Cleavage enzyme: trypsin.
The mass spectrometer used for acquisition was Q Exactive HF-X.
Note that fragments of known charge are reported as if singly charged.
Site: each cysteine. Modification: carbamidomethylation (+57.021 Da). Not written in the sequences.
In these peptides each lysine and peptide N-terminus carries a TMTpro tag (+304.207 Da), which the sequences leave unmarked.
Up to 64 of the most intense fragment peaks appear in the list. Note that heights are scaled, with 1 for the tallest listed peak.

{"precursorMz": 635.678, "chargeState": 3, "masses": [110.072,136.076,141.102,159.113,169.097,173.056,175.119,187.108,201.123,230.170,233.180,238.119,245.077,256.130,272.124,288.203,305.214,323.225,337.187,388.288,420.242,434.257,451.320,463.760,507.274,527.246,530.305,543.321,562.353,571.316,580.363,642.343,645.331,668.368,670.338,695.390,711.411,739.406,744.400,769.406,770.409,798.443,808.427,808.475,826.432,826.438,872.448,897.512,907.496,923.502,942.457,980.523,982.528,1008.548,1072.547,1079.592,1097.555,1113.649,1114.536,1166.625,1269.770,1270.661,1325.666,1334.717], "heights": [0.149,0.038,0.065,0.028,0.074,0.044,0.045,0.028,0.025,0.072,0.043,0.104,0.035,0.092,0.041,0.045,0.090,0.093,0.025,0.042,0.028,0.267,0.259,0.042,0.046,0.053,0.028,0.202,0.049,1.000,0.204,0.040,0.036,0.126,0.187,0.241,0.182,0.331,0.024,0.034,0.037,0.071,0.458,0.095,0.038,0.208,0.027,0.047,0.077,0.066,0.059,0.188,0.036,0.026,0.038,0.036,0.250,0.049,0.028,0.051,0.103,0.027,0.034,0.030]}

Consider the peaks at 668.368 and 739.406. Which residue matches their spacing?
The distance between the peaks is 71.038, which fits the residue mass of alanine (A), 71.037.

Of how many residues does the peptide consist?
12 residues long.

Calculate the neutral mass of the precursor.
A neutral mass of 1904.012 Da follows from (m/z − 1.00728) × 3.

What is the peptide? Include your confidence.
EHPASVGDLDEK
Probability: 99%

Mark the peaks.
immonium H (110.072), internal-PA-CO (141.102), internal-SV-CO (159.113), internal-PA (169.097), internal-GD (173.056), internal-SV (187.108), internal-PAS-H2O (238.119), internal-DE (245.077), internal-PAS (256.130), internal-VGD (272.124), intact tag (305.214), b1 (434.257), y1 (451.320), internal-PASVGD (527.246), a2 (543.321), y2-H2O (562.353), b2 (571.316), y2 (580.363), b3 (668.368), y3 (695.390), a4 (711.411), b4 (739.406), a5 (798.443), b5-H2O (808.427), y4 (808.475), b5 (826.438), b6-H2O (907.496), y5 (923.502), y6 (980.523), b7 (982.528), y7 (1079.592), b8 (1097.555), y8 (1166.625), b10 (1325.666), y10 (1334.717)